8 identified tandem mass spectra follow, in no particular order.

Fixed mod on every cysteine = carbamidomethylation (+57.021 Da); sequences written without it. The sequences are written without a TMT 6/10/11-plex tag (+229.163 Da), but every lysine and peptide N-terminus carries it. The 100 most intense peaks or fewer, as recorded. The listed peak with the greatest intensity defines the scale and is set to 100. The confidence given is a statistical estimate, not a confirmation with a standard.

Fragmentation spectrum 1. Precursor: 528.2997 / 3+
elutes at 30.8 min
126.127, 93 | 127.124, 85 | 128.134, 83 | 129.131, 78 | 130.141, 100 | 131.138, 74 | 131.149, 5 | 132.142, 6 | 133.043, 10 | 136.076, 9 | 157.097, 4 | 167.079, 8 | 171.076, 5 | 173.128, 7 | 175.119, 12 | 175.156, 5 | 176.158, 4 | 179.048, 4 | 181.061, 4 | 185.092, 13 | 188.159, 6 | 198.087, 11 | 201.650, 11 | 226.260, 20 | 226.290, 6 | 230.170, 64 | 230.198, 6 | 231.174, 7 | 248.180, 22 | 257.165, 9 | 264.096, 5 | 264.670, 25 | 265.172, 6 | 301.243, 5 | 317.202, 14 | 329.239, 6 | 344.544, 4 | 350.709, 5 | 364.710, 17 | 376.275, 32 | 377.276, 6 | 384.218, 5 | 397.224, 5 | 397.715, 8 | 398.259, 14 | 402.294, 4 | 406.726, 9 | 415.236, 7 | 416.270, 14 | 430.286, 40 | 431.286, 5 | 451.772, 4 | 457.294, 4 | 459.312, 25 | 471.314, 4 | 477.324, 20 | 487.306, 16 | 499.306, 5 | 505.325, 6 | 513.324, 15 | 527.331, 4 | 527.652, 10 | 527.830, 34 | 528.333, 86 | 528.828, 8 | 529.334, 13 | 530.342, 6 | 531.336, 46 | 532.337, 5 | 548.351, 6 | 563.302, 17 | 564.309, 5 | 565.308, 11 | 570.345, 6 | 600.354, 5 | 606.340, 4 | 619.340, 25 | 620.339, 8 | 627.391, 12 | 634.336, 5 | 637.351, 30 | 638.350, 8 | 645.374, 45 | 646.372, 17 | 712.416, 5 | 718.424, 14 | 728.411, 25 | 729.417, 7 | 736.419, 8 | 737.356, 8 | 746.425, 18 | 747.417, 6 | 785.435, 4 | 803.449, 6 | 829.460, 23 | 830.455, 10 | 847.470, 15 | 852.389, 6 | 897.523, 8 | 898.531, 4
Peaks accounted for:
376.275 → y1
477.324 → y2
637.351 → y3
736.419 → y4
317.202 → b1
430.286 → b2
531.336 → b3
645.374 → b4
746.425 → b5
847.470 → b6
459.312 → y2-H2O
619.340 → y3-H2O
513.324 → b3-H2O
728.411 → b5-H2O
829.460 → b6-H2O
402.294 → a2
718.424 → a5
133.043 → immonium C(cam)
230.170 → whole tag
126.127 → reporter ion
127.124 → reporter ion
128.134 → reporter ion
129.131 → reporter ion
130.141 → reporter ion
131.138 → reporter ion
131.149 → reporter ion
132.142 → reporter ion isotope
231.174 → whole tag isotope
377.276 → y1 isotope
431.286 → b2 isotope
532.337 → b3 isotope
620.339 → y3-H2O isotope
638.350 → y3 isotope
646.372 → b4 isotope
729.417 → b5-H2O isotope
Suggested sequence: SITNTTVCTK - very strong
Calculated mass: 1581.8802 Da
Bonds covered: 9 of 9

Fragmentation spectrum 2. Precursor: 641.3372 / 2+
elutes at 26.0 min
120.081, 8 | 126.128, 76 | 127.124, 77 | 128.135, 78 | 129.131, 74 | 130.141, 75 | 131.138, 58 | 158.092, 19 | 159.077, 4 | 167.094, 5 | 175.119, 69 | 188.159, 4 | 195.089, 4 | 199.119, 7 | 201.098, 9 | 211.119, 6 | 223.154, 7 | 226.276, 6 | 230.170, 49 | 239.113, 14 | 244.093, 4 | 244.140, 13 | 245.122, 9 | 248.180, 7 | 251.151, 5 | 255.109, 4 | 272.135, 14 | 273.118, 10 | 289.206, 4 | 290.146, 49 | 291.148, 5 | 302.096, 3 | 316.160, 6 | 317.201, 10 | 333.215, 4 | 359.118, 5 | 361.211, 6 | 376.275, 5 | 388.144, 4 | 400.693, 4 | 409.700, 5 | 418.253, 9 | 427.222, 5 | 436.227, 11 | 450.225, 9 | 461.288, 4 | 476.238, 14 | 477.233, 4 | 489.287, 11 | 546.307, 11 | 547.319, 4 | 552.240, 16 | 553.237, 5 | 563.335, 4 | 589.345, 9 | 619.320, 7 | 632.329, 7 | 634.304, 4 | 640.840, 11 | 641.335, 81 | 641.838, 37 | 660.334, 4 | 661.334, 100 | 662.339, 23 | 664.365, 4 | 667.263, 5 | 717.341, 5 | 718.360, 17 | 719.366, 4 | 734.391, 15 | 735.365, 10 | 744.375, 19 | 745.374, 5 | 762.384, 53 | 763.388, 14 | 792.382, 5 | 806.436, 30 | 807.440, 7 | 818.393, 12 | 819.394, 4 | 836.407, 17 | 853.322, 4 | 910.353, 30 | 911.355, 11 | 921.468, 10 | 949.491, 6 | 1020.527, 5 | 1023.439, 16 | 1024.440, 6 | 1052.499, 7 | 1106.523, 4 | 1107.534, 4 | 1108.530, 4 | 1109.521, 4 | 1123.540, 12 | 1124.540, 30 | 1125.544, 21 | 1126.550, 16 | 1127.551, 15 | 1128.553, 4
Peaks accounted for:
175.119 → y1
547.319 → y5
806.436 → y8
921.468 → y9
361.211 → b1
476.238 → b2
634.304 → b4
735.365 → b5
836.407 → b6
949.491 → b7
1020.527 → b8
1107.534 → b9
158.092 → y1-NH3
244.140 → y2-H2O
245.122 → y2-NH3
316.160 → y3-NH3
717.341 → b5-H2O
818.393 → b6-H2O
333.215 → a1
632.329 → precursor-H2O 2+
641.335 → precursor 2+
230.170 → whole tag
126.128 → reporter ion
127.124 → reporter ion
128.135 → reporter ion
129.131 → reporter ion
130.141 → reporter ion
131.138 → reporter ion
641.838 → precursor 2+ isotope
807.440 → y8 isotope
819.394 → b6-H2O isotope
1108.530 → b9 isotope
Suggested sequence: MDGTTTIASR - very strong
Calculated mass: 1280.6597 Da
Bonds covered: 8 of 9

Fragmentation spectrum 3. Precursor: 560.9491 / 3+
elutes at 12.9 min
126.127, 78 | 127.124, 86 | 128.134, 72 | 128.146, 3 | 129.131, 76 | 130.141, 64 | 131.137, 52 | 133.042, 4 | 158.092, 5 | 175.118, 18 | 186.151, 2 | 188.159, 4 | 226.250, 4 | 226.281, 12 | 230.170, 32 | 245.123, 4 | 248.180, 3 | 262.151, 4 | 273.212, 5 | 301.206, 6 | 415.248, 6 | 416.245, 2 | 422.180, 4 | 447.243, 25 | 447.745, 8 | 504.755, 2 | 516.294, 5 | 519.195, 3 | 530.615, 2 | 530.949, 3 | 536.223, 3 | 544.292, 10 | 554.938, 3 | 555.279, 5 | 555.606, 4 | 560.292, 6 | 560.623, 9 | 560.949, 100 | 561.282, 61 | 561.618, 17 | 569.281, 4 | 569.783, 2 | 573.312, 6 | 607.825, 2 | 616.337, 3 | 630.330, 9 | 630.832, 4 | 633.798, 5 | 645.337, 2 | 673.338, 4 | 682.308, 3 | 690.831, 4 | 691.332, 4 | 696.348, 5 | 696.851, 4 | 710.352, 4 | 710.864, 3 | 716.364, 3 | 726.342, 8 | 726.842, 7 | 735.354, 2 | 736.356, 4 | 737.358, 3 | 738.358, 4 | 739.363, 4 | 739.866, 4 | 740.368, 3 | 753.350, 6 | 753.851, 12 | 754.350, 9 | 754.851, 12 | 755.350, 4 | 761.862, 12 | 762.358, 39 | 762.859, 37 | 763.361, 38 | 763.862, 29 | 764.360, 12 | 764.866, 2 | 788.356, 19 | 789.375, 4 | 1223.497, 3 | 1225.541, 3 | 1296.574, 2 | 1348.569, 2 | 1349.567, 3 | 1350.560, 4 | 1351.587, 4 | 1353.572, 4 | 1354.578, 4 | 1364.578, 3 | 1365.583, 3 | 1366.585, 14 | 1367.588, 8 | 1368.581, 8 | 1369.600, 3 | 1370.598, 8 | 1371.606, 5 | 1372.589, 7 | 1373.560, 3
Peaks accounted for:
175.118 → y1
262.151 → y2
422.180 → y3
536.223 → y4
447.243 → y5 2+
504.755 → y6 2+
569.281 → y7 2+
633.798 → y8 2+
690.831 → y9 2+
301.206 → b1
415.248 → b2
544.292 → b3
673.338 → b4
788.356 → b5
573.312 → b6 2+
630.330 → b7 2+
710.352 → b8 2+
158.092 → y1-NH3
245.123 → y2-NH3
519.195 → y4-NH3
682.308 → y9-NH3 2+
273.212 → a1
516.294 → a3
645.337 → a4
554.938 → precursor-H2O 3+
555.279 → precursor-NH3 3+
560.949 → precursor 3+
133.042 → immonium C(cam)
230.170 → whole tag
126.127 → reporter ion
127.124 → reporter ion
128.134 → reporter ion
129.131 → reporter ion
130.141 → reporter ion
131.137 → reporter ion
447.745 → y5 2+ isotope
561.282 → precursor 3+ isotope
561.618 → precursor 3+ 2nd isotope
569.783 → y7 2+ isotope
630.832 → b7 2+ isotope
691.332 → y9 2+ isotope
Suggested sequence: ANEEDKNCSR - very strong
Calculated mass: 1679.8303 Da
Bonds covered: 9 of 9

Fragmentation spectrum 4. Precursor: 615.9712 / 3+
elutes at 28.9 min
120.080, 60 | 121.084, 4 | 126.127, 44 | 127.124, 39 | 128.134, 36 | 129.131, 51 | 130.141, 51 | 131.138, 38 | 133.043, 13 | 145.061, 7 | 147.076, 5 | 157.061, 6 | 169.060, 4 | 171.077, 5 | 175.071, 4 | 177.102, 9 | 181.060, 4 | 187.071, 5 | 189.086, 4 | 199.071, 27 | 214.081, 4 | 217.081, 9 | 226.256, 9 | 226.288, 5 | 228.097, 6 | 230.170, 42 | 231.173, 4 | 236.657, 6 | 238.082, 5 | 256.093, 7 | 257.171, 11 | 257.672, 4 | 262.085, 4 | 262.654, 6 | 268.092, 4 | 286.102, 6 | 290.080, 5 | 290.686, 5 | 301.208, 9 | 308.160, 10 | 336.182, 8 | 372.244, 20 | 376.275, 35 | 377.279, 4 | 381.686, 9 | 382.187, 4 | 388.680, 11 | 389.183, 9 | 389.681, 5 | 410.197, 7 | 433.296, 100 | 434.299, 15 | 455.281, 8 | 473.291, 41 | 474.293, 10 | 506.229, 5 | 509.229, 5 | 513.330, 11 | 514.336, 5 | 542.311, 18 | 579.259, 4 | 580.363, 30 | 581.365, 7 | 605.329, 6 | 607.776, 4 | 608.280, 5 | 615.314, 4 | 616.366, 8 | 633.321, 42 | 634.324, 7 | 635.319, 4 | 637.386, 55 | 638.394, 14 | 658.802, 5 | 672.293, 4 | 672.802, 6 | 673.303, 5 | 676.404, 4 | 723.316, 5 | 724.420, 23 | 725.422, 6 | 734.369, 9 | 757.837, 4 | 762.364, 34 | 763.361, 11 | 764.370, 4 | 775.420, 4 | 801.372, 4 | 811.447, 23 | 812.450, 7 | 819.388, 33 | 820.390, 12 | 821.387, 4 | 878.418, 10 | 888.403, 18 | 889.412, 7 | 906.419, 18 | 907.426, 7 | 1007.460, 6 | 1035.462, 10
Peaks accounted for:
376.275 → y1
433.296 → y2
580.363 → y3
290.686 → y3 2+
637.386 → y4
724.420 → y5
811.447 → y6
301.208 → b1
372.244 → b2
473.291 → b3
633.321 → b4
762.364 → b5
819.388 → b6
906.419 → b7
1035.462 → b8
455.281 → b3-H2O
801.372 → b6-H2O
888.403 → b7-H2O
605.329 → a4
734.369 → a5
878.418 → a7
1007.460 → a8
145.061 → internal GS
147.076 → internal SS-CO
157.061 → internal SS-H2O
169.060 → internal EG-H2O
175.071 → internal SS
187.071 → internal EG
189.086 → internal SE-CO
199.071 → internal SE-H2O
217.081 → internal SE
262.085 → internal TC
290.080 → internal CE
120.080 → immonium F
133.043 → immonium C(cam)
230.170 → whole tag
126.127 → reporter ion
127.124 → reporter ion
128.134 → reporter ion
129.131 → reporter ion
130.141 → reporter ion
131.138 → reporter ion
121.084 → immonium F isotope
231.173 → whole tag isotope
377.279 → y1 isotope
434.299 → y2 isotope
474.293 → b3 isotope
581.365 → y3 isotope
634.324 → b4 isotope
638.394 → y4 isotope
725.422 → y5 isotope
763.361 → b5 isotope
764.370 → b5 2nd isotope
812.450 → y6 isotope
820.390 → b6 isotope
821.387 → b6 2nd isotope
889.412 → b7-H2O isotope
907.426 → b7 isotope
Suggested sequence: AATCEGSESSGFGK - very strong
Calculated mass: 1844.8980 Da
Bonds covered: 13 of 13

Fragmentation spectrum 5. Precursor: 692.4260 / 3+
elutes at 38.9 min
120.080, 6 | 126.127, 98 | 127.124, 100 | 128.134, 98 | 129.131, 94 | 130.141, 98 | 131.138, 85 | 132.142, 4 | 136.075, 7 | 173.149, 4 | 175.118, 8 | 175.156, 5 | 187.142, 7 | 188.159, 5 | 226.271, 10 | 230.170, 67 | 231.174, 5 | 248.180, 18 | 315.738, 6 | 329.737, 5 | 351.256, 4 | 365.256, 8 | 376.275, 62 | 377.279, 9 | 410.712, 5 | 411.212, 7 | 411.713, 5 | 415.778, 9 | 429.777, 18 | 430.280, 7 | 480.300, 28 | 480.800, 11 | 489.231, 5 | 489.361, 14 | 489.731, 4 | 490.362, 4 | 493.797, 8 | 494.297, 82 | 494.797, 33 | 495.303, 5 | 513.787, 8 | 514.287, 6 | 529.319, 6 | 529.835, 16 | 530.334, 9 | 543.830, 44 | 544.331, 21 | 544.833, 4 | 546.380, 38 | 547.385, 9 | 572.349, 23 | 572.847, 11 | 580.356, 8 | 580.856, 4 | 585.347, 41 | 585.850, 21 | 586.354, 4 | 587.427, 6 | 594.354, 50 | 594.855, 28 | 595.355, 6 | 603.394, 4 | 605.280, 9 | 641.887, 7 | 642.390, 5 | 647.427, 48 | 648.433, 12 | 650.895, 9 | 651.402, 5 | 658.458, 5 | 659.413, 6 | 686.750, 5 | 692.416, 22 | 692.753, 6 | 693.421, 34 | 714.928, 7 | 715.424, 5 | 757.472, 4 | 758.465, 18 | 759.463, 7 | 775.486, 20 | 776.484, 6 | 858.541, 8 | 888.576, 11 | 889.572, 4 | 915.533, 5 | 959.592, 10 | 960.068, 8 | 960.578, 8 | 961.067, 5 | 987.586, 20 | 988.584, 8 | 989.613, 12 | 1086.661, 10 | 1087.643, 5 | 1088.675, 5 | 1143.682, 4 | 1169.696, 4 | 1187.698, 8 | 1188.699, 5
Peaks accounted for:
376.275 → y1
489.361 → y2
546.380 → y3
647.427 → y4
775.486 → y5
888.576 → y6
989.613 → y7
1088.675 → y8
587.427 → b1
658.458 → b2
329.737 → b2 2+
365.256 → b3 2+
858.541 → b4
429.777 → b4 2+
987.586 → b5
494.297 → b5 2+
1086.661 → b6
543.830 → b6 2+
1187.698 → b7
594.354 → b7 2+
650.895 → b8 2+
714.928 → b9 2+
757.472 → y5-H2O
758.465 → y5-NH3
1169.696 → b7-H2O
585.347 → b7-H2O 2+
641.887 → b8-H2O 2+
959.592 → a5
686.750 → precursor-NH3 3+
230.170 → whole tag
126.127 → reporter ion
127.124 → reporter ion
128.134 → reporter ion
129.131 → reporter ion
130.141 → reporter ion
131.138 → reporter ion
132.142 → reporter ion isotope
231.174 → whole tag isotope
377.279 → y1 isotope
430.280 → b4 2+ isotope
490.362 → y2 isotope
494.797 → b5 2+ isotope
495.303 → b5 2+ 2nd isotope
544.331 → b6 2+ isotope
544.833 → b6 2+ 2nd isotope
547.385 → y3 isotope
585.850 → b7-H2O 2+ isotope
586.354 → b7-H2O 2+ 2nd isotope
594.855 → b7 2+ isotope
595.355 → b7 2+ 2nd isotope
642.390 → b8-H2O 2+ isotope
648.433 → y4 isotope
651.402 → b8 2+ isotope
715.424 → b9 2+ isotope
759.463 → y5-NH3 isotope
776.484 → y5 isotope
889.572 → y6 isotope
988.584 → b5 isotope
1188.699 → b7 isotope
Suggested sequence: KAAEEVTLQTGIK - very strong
Calculated mass: 2074.2606 Da
Bonds covered: 12 of 12

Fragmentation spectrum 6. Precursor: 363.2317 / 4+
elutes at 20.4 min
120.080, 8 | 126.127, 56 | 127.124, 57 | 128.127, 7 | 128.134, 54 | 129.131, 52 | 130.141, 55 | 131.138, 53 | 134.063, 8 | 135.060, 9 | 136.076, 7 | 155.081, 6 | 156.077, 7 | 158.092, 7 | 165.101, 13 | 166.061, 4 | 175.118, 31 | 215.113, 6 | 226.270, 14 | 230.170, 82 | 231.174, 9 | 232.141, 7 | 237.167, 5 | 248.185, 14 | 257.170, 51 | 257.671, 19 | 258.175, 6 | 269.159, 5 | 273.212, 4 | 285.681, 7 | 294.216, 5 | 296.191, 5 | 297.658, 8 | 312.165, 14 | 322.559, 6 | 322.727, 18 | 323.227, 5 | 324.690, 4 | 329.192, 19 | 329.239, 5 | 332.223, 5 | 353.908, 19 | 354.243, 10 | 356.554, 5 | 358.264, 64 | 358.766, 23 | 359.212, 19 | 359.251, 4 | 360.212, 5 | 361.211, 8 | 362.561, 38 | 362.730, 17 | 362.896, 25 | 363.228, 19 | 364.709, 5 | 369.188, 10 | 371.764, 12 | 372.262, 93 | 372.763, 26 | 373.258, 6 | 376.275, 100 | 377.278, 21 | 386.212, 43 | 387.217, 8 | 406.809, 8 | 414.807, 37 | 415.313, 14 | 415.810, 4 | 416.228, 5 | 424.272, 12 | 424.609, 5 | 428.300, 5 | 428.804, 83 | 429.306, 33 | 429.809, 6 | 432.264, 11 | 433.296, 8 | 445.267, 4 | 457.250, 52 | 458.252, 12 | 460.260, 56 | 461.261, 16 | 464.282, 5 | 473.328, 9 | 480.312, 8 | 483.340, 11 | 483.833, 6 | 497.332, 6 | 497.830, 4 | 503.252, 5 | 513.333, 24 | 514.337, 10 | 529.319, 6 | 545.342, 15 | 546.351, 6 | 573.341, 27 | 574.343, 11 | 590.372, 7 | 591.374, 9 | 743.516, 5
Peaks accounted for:
175.118 → y1
232.141 → y2
329.192 → y3
165.101 → y3 2+
386.212 → y4
457.250 → y5
297.658 → y6 2+
294.216 → b1 2+
322.727 → b2 2+
743.516 → b3
372.262 → b3 2+
428.804 → b4 2+
497.332 → b5 2+
158.092 → y1-NH3
215.113 → y2-NH3
312.165 → y3-NH3
369.188 → y4-NH3
363.228 → precursor 4+
230.170 → whole tag
126.127 → reporter ion
127.124 → reporter ion
128.127 → reporter ion
128.134 → reporter ion
129.131 → reporter ion
130.141 → reporter ion
131.138 → reporter ion
231.174 → whole tag isotope
323.227 → b2 2+ isotope
372.763 → b3 2+ isotope
387.217 → y4 isotope
429.306 → b4 2+ isotope
429.809 → b4 2+ 2nd isotope
458.252 → y5 isotope
497.830 → b5 2+ isotope
Suggested sequence: KGVLHAGPGR - very strong
Calculated mass: 1448.8982 Da
Bonds covered: 9 of 9

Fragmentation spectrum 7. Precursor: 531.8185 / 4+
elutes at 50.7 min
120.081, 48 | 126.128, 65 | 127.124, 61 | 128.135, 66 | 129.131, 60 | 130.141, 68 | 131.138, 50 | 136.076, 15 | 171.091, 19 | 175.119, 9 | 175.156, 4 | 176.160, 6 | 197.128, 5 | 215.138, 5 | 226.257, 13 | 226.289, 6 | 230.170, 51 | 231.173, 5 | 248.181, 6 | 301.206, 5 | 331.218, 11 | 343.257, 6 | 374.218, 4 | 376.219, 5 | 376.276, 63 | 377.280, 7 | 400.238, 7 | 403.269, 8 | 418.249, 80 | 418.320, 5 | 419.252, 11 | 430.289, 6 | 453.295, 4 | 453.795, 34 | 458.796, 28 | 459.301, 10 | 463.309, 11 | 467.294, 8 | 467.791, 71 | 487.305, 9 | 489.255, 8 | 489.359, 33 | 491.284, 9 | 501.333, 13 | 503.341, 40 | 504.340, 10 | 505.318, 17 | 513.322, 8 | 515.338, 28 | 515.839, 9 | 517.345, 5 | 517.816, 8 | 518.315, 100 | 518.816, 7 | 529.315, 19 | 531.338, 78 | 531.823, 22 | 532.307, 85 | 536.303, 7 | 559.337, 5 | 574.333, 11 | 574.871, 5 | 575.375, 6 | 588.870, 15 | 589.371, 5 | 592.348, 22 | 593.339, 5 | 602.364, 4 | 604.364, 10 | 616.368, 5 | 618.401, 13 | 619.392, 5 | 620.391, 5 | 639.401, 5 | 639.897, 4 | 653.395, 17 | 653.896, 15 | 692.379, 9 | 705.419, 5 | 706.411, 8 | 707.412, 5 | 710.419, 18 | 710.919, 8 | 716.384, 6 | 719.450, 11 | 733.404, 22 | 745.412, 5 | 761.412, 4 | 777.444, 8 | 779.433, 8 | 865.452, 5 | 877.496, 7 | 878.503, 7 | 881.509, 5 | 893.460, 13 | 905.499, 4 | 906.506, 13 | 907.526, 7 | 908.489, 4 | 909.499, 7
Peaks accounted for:
376.276 → y1
505.318 → y2
592.348 → y3
331.218 → b1
458.796 → b4 2+
515.338 → b5 2+
588.870 → b6 2+
653.395 → b7 2+
710.419 → b8 2+
487.305 → y2-H2O
120.081 → immonium F
230.170 → whole tag
126.128 → reporter ion
127.124 → reporter ion
128.135 → reporter ion
129.131 → reporter ion
130.141 → reporter ion
131.138 → reporter ion
231.173 → whole tag isotope
377.280 → y1 isotope
459.301 → b4 2+ isotope
515.839 → b5 2+ isotope
589.371 → b6 2+ isotope
653.896 → b7 2+ isotope
710.919 → b8 2+ isotope
Suggested sequence: TKVELFENLSEK - very strong
Calculated mass: 2123.2447 Da
Bonds covered: 9 of 11

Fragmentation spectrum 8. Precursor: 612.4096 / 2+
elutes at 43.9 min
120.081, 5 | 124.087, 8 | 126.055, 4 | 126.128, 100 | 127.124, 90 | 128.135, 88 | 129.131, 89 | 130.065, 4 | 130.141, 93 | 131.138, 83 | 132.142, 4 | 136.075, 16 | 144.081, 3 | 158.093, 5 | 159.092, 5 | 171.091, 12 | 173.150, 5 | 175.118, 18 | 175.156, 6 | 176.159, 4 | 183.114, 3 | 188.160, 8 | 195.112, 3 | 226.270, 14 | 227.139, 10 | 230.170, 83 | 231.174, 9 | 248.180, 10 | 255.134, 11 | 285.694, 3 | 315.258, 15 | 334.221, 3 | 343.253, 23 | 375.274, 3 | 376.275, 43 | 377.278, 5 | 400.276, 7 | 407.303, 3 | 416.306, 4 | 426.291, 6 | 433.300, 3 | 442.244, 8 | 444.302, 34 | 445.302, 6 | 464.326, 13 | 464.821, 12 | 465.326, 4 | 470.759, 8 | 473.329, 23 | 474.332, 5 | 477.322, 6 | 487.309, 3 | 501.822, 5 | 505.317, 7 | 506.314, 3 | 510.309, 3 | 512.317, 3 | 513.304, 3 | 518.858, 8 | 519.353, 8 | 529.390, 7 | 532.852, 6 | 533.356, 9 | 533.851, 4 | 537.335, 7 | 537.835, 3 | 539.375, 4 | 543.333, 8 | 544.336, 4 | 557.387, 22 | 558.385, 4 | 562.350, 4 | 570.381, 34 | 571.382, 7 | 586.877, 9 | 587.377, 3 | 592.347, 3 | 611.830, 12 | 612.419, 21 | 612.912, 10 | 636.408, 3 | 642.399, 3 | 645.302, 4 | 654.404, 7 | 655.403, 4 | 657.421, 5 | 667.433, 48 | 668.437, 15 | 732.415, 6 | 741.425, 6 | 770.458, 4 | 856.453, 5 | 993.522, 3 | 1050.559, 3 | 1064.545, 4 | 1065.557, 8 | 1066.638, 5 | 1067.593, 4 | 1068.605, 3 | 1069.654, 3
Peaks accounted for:
376.275 → y1
473.329 → y2
570.381 → y3
667.433 → y4
334.221 → y4 2+
343.253 → b1
444.302 → b2
557.387 → b3
426.291 → b2-H2O
539.375 → b3-H2O
315.258 → a1
416.306 → a2
529.390 → a3
230.170 → whole tag
126.128 → reporter ion
127.124 → reporter ion
128.135 → reporter ion
129.131 → reporter ion
130.141 → reporter ion
131.138 → reporter ion
132.142 → reporter ion isotope
231.174 → whole tag isotope
377.278 → y1 isotope
445.302 → b2 isotope
474.332 → y2 isotope
558.385 → b3 isotope
571.382 → y3 isotope
668.437 → y4 isotope
Suggested sequence: LTLPPPK - strong
Calculated mass: 1222.8055 Da
Bonds covered: 6 of 6

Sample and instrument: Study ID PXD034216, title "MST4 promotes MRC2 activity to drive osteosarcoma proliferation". The sample originates from Homo sapiens. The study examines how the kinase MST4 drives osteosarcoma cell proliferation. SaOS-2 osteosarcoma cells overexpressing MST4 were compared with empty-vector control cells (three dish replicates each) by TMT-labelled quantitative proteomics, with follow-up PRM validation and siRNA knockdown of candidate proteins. Sample details: strain: SaOS-2; material: osteosarcoma cells; tmt mix: MST4 overexpression and empty vector control, three replicates each. Proteins were digested with trypsin. Acquisition details: instrument Orbitrap Fusion, fragmentation HCD.